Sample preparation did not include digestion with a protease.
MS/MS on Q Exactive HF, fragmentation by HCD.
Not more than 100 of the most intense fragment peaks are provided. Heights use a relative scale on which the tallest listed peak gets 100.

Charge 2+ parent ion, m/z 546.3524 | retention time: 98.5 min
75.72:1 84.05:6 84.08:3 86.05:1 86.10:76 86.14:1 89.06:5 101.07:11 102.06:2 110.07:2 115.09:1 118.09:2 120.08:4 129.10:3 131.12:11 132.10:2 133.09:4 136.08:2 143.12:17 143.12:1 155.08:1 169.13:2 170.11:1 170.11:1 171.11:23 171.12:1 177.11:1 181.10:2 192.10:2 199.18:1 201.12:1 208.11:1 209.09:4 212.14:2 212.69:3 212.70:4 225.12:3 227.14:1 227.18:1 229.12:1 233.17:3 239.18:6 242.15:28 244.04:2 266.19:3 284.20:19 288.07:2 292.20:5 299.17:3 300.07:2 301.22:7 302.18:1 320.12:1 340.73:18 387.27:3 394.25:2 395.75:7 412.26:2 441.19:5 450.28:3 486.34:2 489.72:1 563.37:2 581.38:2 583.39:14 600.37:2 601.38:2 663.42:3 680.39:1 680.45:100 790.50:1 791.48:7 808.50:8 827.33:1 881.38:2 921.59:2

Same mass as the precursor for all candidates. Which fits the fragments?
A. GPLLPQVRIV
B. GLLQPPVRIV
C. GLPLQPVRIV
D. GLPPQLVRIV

Choose B, GLLQPPVRIV.

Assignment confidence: 99%
Peak identities:
| m/z | ion |
|---|---|
| 84.05 | imm. Q-NH3 |
| 86.10 | imm. L/I |
| 101.07 | imm. Q |
| 118.09 | y1 |
| 143.12 | a2 |
| 171.11 | b2 |
| 199.18 | internal-LL-CO |
| 227.18 | internal-LL |
| 242.15 | internal-LQ |
| 266.19 | b3-H2O |
| 284.20 | b3 |
| 292.20 | y5^2 |
| 340.73 | y6^2 |
| 387.27 | y3 |
| 394.25 | b4-H2O |
| 412.26 | b4 |
| 450.28 | internal-PPVR |
| 486.34 | y4 |
| 563.37 | internal-PPVRI |
| 583.39 | y5 |
| 663.42 | y6-NH3 |
| 680.45 | y6 |
| 791.48 | y7-NH3 |
| 808.50 | y7 |
| 921.59 | y8 |